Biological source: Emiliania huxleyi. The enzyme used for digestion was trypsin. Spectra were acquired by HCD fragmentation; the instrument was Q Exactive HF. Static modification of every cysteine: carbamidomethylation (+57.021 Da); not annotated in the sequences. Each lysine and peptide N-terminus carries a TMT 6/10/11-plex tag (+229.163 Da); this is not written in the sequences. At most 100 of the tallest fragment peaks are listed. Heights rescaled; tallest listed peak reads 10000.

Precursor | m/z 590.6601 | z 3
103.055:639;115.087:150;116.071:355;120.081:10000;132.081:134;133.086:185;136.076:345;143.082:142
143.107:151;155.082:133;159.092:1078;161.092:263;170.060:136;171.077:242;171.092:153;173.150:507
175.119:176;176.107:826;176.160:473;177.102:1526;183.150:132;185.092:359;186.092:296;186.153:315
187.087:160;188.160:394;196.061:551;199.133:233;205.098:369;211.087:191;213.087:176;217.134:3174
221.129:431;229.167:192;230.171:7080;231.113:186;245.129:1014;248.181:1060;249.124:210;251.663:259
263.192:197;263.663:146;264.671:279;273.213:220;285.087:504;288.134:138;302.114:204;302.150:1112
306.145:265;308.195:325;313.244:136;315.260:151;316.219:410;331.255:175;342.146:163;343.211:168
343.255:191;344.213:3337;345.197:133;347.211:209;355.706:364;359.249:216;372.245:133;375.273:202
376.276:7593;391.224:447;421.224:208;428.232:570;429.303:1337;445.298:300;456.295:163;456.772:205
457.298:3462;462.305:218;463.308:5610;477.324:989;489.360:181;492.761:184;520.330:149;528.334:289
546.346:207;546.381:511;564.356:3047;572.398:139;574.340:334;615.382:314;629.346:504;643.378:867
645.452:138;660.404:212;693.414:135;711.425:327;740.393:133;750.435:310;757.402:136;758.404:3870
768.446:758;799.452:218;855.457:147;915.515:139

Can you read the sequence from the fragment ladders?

Precursor (3+) at m/z 590.6601: neutral mass 1768.958 Da.

Starting from water plus a proton (19.018), the y series reads from the C-terminus:
y1 376.276: +357.258 = K(+229.16)
y2 463.308: +87.032 = S
y3 564.356: +101.048 = T
y4 711.425: +147.069 = F
y5 768.446: +57.021 = G
y6 915.515: +147.069 = F
From the last y ion to the intact peptide (MH+): 854.45 = residues left unassigned

The b-ion series, read from the N-terminus, with a start of 1.007 (one proton):
b1 344.213: +343.206 = N with the terminal +229.16
b2 457.298: +113.085 = L/I
b3 643.378: +186.080 = W
b4 758.404: +115.026 = D
b5 855.457: +97.053 = P

The spectrum is assigned to NLWDPFGFTSK, calculated mass 1768.955 Da. The mass differences alone cannot distinguish L from I.

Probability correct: 0.99
Matched peaks: [(120.081, "imm. F"), (159.092, "imm. W"), (177.102, "internal-FG-CO"), (185.092, "internal-DP-CO"), (205.098, "internal-FG"), (213.087, "internal-DP"), (217.134, "internal-PF-CO"), (221.129, "internal-FT-CO"), (230.171, "tag ion"), (231.113, "internal-FT-H2O"), (245.129, "internal-PF"), (249.124, "internal-FT"), (288.134, "internal-GFT-H2O"), (302.114, "internal-WD"), (302.150, "internal-PFG"), (306.145, "internal-GFT"), (316.219, "a1"), (344.213, "b1"), (347.211, "y4-H2O²⁺"), (359.249, "y1-NH3"), (376.276, "y1"), (429.303, "a2"), (445.298, "y2-H2O"), (457.298, "b2"), (463.308, "y2"), (546.346, "y3-H2O"), (564.356, "y3"), (615.382, "a3"), (643.378, "b3"), (693.414, "y4-H2O"), (711.425, "y4"), (740.393, "b4-H2O"), (750.435, "y5-H2O"), (758.404, "b4"), (768.446, "y5"), (855.457, "b5"), (915.515, "y6")]